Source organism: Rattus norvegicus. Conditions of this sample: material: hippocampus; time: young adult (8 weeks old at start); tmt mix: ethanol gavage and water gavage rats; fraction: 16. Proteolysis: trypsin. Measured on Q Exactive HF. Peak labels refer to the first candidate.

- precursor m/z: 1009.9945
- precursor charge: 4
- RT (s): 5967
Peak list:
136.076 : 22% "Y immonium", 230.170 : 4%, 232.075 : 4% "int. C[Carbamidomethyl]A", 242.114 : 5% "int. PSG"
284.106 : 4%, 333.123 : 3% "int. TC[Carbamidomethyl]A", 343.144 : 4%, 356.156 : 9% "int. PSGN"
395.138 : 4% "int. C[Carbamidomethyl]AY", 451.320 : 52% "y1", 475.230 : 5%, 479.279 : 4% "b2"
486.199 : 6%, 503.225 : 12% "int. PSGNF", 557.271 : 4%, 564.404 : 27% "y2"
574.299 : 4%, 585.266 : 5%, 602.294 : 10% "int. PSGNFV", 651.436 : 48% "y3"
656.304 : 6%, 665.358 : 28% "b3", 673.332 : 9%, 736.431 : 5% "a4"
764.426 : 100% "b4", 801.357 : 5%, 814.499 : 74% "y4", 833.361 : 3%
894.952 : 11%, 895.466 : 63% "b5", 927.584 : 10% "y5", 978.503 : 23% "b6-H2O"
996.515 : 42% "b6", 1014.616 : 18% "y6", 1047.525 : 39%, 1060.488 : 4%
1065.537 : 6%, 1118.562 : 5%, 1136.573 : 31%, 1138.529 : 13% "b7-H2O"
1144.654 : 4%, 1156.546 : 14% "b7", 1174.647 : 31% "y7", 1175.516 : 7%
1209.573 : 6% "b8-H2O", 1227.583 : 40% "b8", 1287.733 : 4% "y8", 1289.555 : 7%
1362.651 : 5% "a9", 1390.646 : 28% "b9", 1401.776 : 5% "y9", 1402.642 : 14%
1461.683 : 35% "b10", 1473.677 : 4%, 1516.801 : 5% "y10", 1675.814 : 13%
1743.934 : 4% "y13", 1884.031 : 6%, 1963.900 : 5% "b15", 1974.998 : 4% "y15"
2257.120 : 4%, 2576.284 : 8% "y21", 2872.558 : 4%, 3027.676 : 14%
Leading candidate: [TMTpro]-SSWVMTC[Carbamidomethyl]AYAPSGNFVAC[Carbamidomethyl]GGLDNIC[Carbamidomethyl]SIYSLK[TMTpro] [99%]
Modifications: a TMTpro tag on the N-terminus, carbamidomethylation on C7, carbamidomethylation on C18, carbamidomethylation on C25 and a TMTpro tag on K31
Precursor mass error: +0.0 ppm
Explained intensity: 77%
Cleavages seen: 22 of 30
Observed mass: 4035.949 Da